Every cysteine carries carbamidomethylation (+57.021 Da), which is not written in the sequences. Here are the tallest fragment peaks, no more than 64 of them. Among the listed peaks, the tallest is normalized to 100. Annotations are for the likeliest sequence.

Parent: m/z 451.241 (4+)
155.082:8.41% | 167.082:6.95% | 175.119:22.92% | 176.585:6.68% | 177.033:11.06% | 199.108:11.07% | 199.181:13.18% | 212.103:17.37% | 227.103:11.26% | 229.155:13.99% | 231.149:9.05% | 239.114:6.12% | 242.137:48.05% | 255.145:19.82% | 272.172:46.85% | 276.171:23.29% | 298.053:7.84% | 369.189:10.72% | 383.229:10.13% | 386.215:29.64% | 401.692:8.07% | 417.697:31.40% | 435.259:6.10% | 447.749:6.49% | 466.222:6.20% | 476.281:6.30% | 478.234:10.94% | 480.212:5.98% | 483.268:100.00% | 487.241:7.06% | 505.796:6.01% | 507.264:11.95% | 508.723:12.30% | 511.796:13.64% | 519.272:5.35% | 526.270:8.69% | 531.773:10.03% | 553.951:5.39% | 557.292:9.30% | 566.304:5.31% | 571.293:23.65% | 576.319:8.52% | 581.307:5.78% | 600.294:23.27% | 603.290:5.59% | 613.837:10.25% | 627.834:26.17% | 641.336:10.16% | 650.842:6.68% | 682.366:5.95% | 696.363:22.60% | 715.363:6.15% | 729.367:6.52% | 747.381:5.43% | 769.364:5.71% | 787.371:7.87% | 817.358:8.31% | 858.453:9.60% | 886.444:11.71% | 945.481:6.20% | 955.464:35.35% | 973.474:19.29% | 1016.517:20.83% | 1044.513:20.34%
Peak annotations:
175.119,y1
272.172,y2
386.215,y3
483.268,y4
242.137,y4²⁺
641.336,y6
650.842,y12²⁺
715.363,y13²⁺
276.171,b2
531.773,b9²⁺
581.307,b10²⁺
255.145,y2-NH3
369.189,y3-NH3
603.290,internal PEYGR
Best candidate: FKPEYGRPSVSAPNPR
Confidence: confident
Close rivals: n/a
Modified residues: none; Elemental formula: C81H124N24O23; Matched intensity: 37%; Bonds covered: 9 of 15; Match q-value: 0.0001; Protein's organism: Mus musculus; Observed mass: 1800.935 Da; Order taken from the database: F1-K2, Y5-S9, S11-A12

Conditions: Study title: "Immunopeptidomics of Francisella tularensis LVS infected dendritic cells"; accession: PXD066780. Digestion protocol: none (no protease). Instrument = Q Exactive.